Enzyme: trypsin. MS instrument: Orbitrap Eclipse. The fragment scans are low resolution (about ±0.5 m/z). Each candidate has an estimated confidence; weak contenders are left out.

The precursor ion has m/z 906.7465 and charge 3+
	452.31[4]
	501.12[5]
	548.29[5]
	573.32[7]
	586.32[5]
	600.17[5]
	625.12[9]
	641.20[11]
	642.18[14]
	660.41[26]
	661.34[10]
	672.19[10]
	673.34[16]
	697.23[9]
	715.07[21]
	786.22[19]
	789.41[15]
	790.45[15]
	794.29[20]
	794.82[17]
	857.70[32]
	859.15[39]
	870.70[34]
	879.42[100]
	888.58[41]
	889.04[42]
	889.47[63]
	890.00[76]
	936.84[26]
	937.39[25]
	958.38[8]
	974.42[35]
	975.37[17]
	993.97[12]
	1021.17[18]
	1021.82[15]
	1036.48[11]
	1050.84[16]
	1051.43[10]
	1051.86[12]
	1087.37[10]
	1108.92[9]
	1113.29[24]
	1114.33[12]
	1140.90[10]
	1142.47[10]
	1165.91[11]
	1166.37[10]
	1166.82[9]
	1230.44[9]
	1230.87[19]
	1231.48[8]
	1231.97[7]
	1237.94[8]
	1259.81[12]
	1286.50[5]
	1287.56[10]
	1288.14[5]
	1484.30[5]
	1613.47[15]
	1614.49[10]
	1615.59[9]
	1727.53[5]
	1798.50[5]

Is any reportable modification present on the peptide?
Modifications to report: none.

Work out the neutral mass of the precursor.
2717.218 Da, where the mass equals 3 times (m/z − 1.00728).

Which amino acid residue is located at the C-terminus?
K, lysine.

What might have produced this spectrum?
EEEDDDIDAVHSFEIANESVEVVK
P(correct): 0.99

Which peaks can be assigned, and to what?
879.42 [y16^2], 974.42 [y9], 870.70 [y16-H2O^2], 660.41 [y6], 936.84 [y17^2], 715.07 [b6-H2O], 794.29 [y14^2], 1230.87 [y22^2], 1021.17 [b18-H2O^2], 975.37 [y9 iso1], 1050.84 [y19^2], 673.34 [y12-H2O^2], 789.41 [y7], 993.97 [y18^2], 1165.91 [y21^2], 1087.37 [y10], 661.34 [y6 iso1], 625.12 [y17^3], 1108.92 [y20^2], 573.32 [y5], 600.17 [b5-H2O], 452.31 [y8^2]

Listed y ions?
y5, y6, y7, y8, y9, y10, y14, y16, y17, y18, y19, y20, y21 and y22.